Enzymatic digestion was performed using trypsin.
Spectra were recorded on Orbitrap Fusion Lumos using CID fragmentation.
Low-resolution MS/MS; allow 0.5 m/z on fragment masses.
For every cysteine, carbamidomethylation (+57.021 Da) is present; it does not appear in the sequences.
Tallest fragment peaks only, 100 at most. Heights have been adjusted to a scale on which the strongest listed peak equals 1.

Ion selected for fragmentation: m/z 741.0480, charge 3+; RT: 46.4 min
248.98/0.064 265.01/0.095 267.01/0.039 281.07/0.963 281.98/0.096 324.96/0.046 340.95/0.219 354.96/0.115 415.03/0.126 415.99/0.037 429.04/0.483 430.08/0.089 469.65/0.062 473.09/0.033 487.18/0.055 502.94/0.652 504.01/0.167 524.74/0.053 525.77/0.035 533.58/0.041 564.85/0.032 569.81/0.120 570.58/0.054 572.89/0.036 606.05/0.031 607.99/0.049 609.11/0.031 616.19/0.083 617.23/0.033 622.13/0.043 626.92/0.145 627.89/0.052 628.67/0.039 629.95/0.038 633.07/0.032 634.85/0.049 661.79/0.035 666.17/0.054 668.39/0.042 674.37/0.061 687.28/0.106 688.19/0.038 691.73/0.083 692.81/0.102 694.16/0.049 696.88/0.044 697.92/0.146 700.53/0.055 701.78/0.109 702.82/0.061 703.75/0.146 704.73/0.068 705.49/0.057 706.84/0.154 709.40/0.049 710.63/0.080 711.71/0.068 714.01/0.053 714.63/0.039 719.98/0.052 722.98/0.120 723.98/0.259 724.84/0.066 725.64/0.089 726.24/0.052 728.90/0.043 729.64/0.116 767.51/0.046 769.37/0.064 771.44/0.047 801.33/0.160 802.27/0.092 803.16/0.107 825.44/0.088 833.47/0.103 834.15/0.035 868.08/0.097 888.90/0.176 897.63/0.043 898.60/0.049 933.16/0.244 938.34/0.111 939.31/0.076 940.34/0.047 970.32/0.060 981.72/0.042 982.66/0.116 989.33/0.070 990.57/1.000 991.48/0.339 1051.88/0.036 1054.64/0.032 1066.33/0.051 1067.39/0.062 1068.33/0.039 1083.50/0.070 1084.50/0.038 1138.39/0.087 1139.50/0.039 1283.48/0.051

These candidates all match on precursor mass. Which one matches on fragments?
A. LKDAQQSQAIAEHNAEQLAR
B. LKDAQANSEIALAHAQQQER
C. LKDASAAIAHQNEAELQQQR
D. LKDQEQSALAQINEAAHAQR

A; LKDAQQSQAIAEHNAEQLAR.

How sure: confident
Peaks accounted for: 487.18 y4 | 569.81 y10++ | 616.19 y5 | 617.23 y5 iso1 | 661.79 y12++ | 687.28 y6 | 688.19 y6 iso1 | 701.78 b13-H2O++ | 710.63 b13++ | 725.64 y13++ | 769.37 y14++ | 771.44 b7 | 801.33 y7 | 802.27 y7 iso1 | 803.16 b15++ | 833.47 y15++ | 868.08 b16++ | 933.16 y17++ | 938.34 y8 | 939.31 y8 iso1 | 970.32 b9 | 990.57 y18++ | 1054.64 y19++ | 1067.39 y9 | 1068.33 y9 iso1 | 1083.50 b10 | 1084.50 b10 iso1 | 1138.39 y10 | 1139.50 y10 iso1 | 1283.48 b12